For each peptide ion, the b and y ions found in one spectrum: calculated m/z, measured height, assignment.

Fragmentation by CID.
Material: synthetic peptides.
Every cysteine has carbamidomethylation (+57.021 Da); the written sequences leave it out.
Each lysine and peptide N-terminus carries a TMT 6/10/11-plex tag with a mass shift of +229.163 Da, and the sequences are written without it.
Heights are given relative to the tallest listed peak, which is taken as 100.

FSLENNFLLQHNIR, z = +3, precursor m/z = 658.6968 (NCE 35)
(270.16 7) <y4^2+>
(288.20 5) <y2>
(334.19 1) <y5^2+>
(377.24 4) <b1>
(390.73 13) <y6^2+>
(402.25 24) <y3>
(447.27 16) <y7^2+>
(464.27 7) <b2>
(520.80 15) <y8^2+>
(539.30 69) <y4>
(577.35 26) <b3>
(634.85 10) <y10^2+>
(667.36 62) <y5>
(699.37 2) <y11^2+>
(706.40 31) <b4>
(755.91 2) <y12^2+>
(780.45 100) <y6>
(786.92 12) <b11^2+>
(799.43 4) <y13^2+>
(820.44 20) <b5>
(843.94 19) <b12^2+>
(893.53 56) <y7>
(900.49 26) <b13^2+>
(934.48 61) <b6>
(1040.60 7) <y8>
(1081.55 30) <b7>
(1194.64 14) <b8>
(1307.72 6) <b9>
(1435.78 5) <b10>

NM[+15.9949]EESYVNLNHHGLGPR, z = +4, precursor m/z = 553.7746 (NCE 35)
(175.12 1) <y1>
(318.68 2) <y6^2+>
(329.19 4) <y3>
(334.19 7) <y9^3+>
(344.21 8) <b1>
(372.20 6) <y10^3+>
(387.21 5) <y7^2+>
(405.22 15) <y11^3+>
(442.28 1) <y4>
(444.23 12) <y8^2+>
(459.58 15) <y12^3+>
(488.59 23) <y13^3+>
(491.25 32) <b2>
(499.30 11) <y5>
(531.60 9) <y14^3+>
(557.80 7) <y10^2+>
(571.93 2) <b12^3+>
(590.94 2) <b13^3+>
(607.33 91) <y11^2+>
(620.29 23) <b3>
(628.64 3) <b14^3+>
(636.36 11) <y6>
(647.64 2) <b15^3+>
(688.86 48) <y12^2+>
(732.38 100) <y13^2+>
(749.33 15) <b4>
(773.42 4) <y7>
(788.87 4) <b11^2+>
(796.90 17) <y14^2+>
(836.37 19) <b5>
(861.42 3) <y15^2+>
(887.46 3) <y8>
(999.43 11) <b6>
(1000.54 6) <y9>

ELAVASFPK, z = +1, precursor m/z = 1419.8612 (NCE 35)
(472.30 26) <b2>
(473.33 100) <y2>
(543.33 63) <b3>
(620.40 26) <y3>
(642.40 74) <b4>
(707.43 46) <y4>
(713.44 85) <b5>
(778.47 48) <y5>
(800.47 74) <b6>
(877.53 22) <y6>
(947.54 48) <b7>
(948.57 20) <y7>
(1044.59 7) <b8>
(1061.66 43) <y8>

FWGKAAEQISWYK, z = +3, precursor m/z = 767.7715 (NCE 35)
(376.28 23) <y1>
(377.24 15) <b1>
(489.30 12) <b4^2+>
(524.82 12) <b5^2+>
(539.34 45) <y2>
(560.34 25) <b6^2+>
(563.32 8) <b2>
(620.34 2) <b3>
(624.86 44) <b7^2+>
(688.89 100) <b8^2+>
(725.42 33) <y3>
(745.43 97) <b9^2+>
(788.95 27) <b10^2+>
(812.45 82) <y4>
(841.49 5) <y10^2+>
(870.00 22) <y11^2+>
(881.99 17) <b11^2+>
(925.53 23) <y5>
(963.52 54) <b12^2+>
(977.60 2) <b4>
(1048.63 2) <b5>
(1053.59 15) <y6>
(1119.67 3) <b6>
(1182.64 7) <y7>
(1248.71 5) <b7>
(1253.67 4) <y8>
(1324.71 3) <y9>
(1376.77 4) <b8>
(1489.86 2) <b9>
(1576.89 1) <b10>

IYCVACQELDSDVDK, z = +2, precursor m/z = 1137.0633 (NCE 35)
(343.25 9) <b1>
(376.28 53) <y1>
(491.30 15) <y2>
(506.32 22) <b2>
(510.77 2) <y7^2+>
(575.30 11) <y8^2+>
(590.37 50) <y3>
(639.32 2) <y9^2+>
(666.35 40) <b3>
(705.40 8) <y4>
(765.42 40) <b4>
(792.43 100) <y5>
(836.45 46) <b5>
(907.46 35) <y6>
(996.48 25) <b6>
(1020.54 31) <y7>
(1124.54 11) <b7>
(1149.58 9) <y8>
(1253.59 37) <b8>
(1277.64 7) <y9>
(1366.67 21) <b9>
(1437.67 27) <y10>
(1481.70 89) <b10>
(1508.71 41) <y11>
(1568.73 6) <b11>
(1607.78 9) <y12>
(1683.76 40) <b12>
(1767.81 15) <y13>
(1782.82 8) <b13>
(1897.85 43) <b14>
(1930.87 22) <y14>

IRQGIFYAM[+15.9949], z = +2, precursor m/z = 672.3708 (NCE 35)
(237.09 5) <y2>
(342.72 2) <b4^2+>
(343.25 9) <b1>
(399.26 3) <b5^2+>
(400.15 5) <y3>
(472.80 14) <b6^2+>
(499.36 5) <b2>
(547.22 6) <y4>
(554.33 54) <b7^2+>
(589.85 100) <b8^2+>
(627.41 3) <b3>
(684.44 1) <b4>
(797.52 13) <b5>
(845.39 1) <y7>
(944.59 14) <b6>
(1001.49 8) <y8>
(1107.65 12) <b7>
(1178.69 12) <b8>

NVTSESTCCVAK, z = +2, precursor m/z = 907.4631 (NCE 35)
(344.21 57) <b1>
(376.28 55) <y1>
(443.28 48) <b2>
(447.31 67) <y2>
(484.25 1) <y6^2+>
(527.76 3) <y7^2+>
(544.33 42) <b3>
(546.38 23) <y3>
(592.29 2) <y8^2+>
(631.36 26) <b4>
(635.80 2) <y9^2+>
(686.33 5) <y10^2+>
(706.41 41) <y4>
(735.86 6) <y11^2+>
(760.40 91) <b5>
(847.44 50) <b6>
(866.44 70) <y5>
(948.48 15) <b7>
(967.49 34) <y6>
(1054.52 98) <y7>
(1108.51 17) <b8>
(1183.56 30) <y8>
(1268.54 23) <b9>
(1270.60 71) <y9>
(1367.61 47) <b10>
(1371.64 100) <y10>
(1438.65 67) <b11>
(1470.71 37) <y11>

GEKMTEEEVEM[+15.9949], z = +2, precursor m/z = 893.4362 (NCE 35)
(567.82 6) <b6^2+>
(632.34 15) <b7^2+>
(696.86 55) <b8^2+>
(746.39 60) <b9^2+>
(810.91 100) <b10^2+>
(1134.62 4) <b6>
(1263.67 4) <b7>
(1392.71 4) <b8>
(1491.78 4) <b9>

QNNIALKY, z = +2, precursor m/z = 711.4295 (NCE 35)
(358.23 13) <b1>
(472.27 6) <b2>
(539.34 27) <y2>
(586.31 19) <b3>
(620.89 100) <b7^2+>
(652.42 15) <y3>
(699.40 17) <b4>
(723.46 25) <y4>
(770.44 19) <b5>
(836.54 9) <y5>
(883.52 19) <b6>
(950.59 7) <y6>
(1064.63 23) <y7>

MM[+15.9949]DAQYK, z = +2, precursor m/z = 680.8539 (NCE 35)
(361.21 9) <b1>
(376.28 14) <y1>
(500.75 3) <y6^2+>
(508.25 6) <b2>
(539.34 12) <y2>
(623.27 63) <b3>
(667.40 6) <y3>
(694.31 4) <b4>
(738.43 100) <y4>
(822.37 7) <b5>
(853.46 9) <y5>
(985.43 7) <b6>
(1000.50 4) <y6>

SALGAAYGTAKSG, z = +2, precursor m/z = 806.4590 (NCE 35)
(317.20 20) <b1>
(388.24 39) <b2>
(501.32 46) <b3>
(520.33 27) <y3>
(527.79 2) <y9^2+>
(556.30 10) <y10^2+>
(558.34 39) <b4>
(591.37 29) <y4>
(612.84 10) <y11^2+>
(629.38 46) <b5>
(648.36 22) <y12^2+>
(692.41 29) <y5>
(700.42 59) <b6>
(725.43 100) <b11^2+>
(749.44 66) <y6>
(768.94 71) <b12^2+>
(863.48 29) <b7>
(912.50 46) <y7>
(920.50 10) <b8>
(983.54 41) <y8>
(1021.55 15) <b9>
(1054.57 20) <y9>
(1092.59 10) <b10>
(1111.59 66) <y10>
(1224.68 12) <y11>
(1295.72 10) <y12>

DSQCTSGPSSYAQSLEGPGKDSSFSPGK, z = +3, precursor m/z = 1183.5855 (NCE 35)
(345.20 4) <b1>
(376.28 9) <y1>
(433.30 2) <y2>
(530.35 26) <y3>
(560.29 6) <b3>
(617.38 11) <y4>
(705.90 6) <y9^2+>
(720.32 9) <b4>
(734.41 8) <y10^2+>
(764.45 8) <y5>
(782.94 11) <y11^2+>
(811.45 79) <y12^2+>
(821.37 8) <b5>
(851.48 8) <y6>
(875.97 13) <y13^2+>
(908.40 13) <b6>
(932.51 6) <y14^2+>
(938.51 47) <y7>
(965.42 19) <b7>
(976.03 26) <y15^2+>
(1040.06 15) <y16^2+>
(1053.54 15) <y8>
(1062.47 8) <b8>
(1075.58 21) <y17^2+>
(1149.50 15) <b9>
(1157.11 19) <y18^2+>
(1200.63 6) <y19^2+>
(1236.54 8) <b10>
(1244.14 4) <y20^2+>
(1248.61 9) <b20^2+>
(1292.67 17) <y21^2+>
(1306.12 100) <b21^2+>
(1321.18 23) <y22^2+>
(1349.64 2) <b22^2+>
(1364.70 17) <y23^2+>
(1393.15 8) <b23^2+>
(1399.60 9) <b11>
(1410.80 2) <y9>
(1415.22 13) <y24^2+>
(1466.69 13) <b24^2+>
(1467.82 19) <y10>
(1470.64 11) <b12>
(1495.23 6) <y25^2+>
(1510.20 25) <b25^2+>
(1564.87 9) <y11>
(1587.24 8) <b27^2+>
(1598.70 17) <b13>
(1602.78 23) <y27^2+>
(1621.90 19) <y12>
(1685.73 6) <b14>
(1750.94 9) <y13>
(1798.81 8) <b15>
(1864.02 2) <y14>
(1927.85 36) <b16>
(1951.05 6) <y15>
(1984.88 6) <b17>